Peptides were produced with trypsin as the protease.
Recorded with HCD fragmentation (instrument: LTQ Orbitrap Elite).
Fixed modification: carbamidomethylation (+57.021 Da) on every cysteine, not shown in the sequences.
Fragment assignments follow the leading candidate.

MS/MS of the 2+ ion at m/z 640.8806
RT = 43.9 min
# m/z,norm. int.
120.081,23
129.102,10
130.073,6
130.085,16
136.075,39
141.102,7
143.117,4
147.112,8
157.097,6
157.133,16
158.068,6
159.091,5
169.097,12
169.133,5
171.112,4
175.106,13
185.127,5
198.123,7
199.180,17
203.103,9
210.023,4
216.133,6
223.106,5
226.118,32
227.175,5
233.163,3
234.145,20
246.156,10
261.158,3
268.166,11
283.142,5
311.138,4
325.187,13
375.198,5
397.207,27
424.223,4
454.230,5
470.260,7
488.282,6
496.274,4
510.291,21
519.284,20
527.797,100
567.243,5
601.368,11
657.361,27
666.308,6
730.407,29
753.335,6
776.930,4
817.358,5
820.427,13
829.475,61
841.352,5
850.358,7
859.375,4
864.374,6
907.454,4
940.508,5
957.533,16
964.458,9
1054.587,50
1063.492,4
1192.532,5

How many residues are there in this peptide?
11 amino acid residues.

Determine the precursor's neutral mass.
It comes to 1279.747 Da, via (m/z − 1.00728) × 2.

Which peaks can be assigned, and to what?
246.156 = y2 +AR, 375.198 = y3 +E, 488.282 = y4 +I, 601.368 = y5 +L, 730.407 = y6 +E, 829.475 = y7 +V, 957.533 = y8 +Q, 1054.587 = y9 +P, 527.797 = y9(2+), 227.175 = b2 +LL, 940.508 = y8-17, 470.260 = y8-18(2+), 519.284 = y9-17(2+), 199.180 = a2, 198.123 = PQ-28 internal, 226.118 = PQ internal, 325.187 = PQV internal, 454.230 = PQVE internal

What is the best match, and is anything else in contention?
LLPQVELIEAR
Probability correct: 99%

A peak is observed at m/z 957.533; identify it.
m/z 957.533 is identified as y8, representing the last 8 residues (QVELIEAR), charge 1+.